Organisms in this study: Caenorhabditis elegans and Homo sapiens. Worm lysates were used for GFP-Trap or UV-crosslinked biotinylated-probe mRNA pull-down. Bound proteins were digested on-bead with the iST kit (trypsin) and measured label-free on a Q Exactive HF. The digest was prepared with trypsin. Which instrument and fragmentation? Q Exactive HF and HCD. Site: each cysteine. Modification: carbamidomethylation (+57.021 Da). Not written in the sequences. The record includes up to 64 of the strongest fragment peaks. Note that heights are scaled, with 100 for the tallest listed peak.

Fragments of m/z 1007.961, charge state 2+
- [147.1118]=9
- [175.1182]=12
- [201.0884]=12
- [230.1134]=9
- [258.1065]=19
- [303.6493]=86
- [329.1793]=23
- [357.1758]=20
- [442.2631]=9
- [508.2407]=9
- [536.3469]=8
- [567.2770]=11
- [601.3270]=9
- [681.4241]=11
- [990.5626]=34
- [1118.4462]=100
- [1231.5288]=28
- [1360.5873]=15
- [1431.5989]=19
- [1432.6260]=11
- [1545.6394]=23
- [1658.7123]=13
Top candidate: AEGVINAEIPNCWECPR
Conf.: firm, 99%
Modified residues: only the fixed ones; Matched intensity: 62%; Bond coverage: 9 of 16; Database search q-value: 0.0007; Organism: Homo sapiens; Residues whose order the peaks leave open: A1-E2, P10-P16
Assigned peaks: 175.1182 [y1] | 1118.4462 [y8] | 1231.5288 [y9] | 1360.5873 [y10] | 1431.5989 [y11] | 1545.6394 [y12] | 1658.7123 [y13] | 201.0884 [b2] | 258.1065 [b3] | 357.1758 [b4] | 567.2770 [b6-NH3] | 230.1134 [a3] | 329.1793 [a4]